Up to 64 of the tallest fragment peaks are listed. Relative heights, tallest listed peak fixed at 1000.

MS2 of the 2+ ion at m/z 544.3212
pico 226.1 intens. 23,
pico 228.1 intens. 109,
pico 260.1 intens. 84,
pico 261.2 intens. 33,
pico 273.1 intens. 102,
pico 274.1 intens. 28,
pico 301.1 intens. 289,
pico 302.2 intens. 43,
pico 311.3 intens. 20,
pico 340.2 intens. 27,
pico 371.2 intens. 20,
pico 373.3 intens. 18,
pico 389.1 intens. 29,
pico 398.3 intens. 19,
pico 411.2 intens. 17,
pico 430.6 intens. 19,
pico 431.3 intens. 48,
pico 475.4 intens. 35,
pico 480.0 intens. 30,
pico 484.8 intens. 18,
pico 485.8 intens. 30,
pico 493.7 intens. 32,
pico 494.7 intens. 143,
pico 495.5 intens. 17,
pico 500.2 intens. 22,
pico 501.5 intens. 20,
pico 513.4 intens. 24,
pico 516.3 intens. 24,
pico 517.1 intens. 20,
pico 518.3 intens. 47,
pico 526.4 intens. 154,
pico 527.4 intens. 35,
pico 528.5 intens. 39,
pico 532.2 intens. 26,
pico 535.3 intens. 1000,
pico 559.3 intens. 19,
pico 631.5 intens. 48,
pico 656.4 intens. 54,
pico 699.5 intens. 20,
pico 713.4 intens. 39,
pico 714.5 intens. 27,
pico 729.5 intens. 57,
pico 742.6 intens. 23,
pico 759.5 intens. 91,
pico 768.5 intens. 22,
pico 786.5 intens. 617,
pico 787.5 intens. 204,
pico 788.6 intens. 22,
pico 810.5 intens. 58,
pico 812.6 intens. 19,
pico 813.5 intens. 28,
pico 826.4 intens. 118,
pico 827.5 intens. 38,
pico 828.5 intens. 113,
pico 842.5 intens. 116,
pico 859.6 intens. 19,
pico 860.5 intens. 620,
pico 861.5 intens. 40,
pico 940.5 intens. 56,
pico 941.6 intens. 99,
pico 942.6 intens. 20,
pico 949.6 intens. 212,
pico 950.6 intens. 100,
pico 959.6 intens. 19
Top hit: VKTQIEELK (prob. 0.99)
Calculated mass: 1086.6285 Da
Explained intensity: 52%
Backbone bonds with an ion: 7 of 8
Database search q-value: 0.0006
Protein: thioredoxin-dependent peroxiredoxin (NWMN_1755, A0A0H3K9A6)
Residues: 139-147
Observed mass: 1086.628 Da
Annotated peaks: b2 = 228.1, y2 = 260.1, a3 = 301.1, b3-H2O = 311.3, y8++ = 494.7, y4 = 518.3, precursor-H2O++ = 535.3, y5 = 631.5, y6 = 759.5, b7-H2O = 810.5, b7 = 828.5, y7-H2O = 842.5, y7 = 860.5, y7 M+1 = 861.5, b8 = 941.6, b8 M+1 = 942.6

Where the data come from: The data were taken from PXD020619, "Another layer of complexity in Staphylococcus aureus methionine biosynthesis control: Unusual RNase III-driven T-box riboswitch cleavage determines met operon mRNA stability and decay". Sample: Staphylococcus aureus subsp. aureus str. Newman. The sample was digested using trypsin. Fragmentation used: CID. Low-resolution MS/MS; allow 0.5 m/z on fragment masses.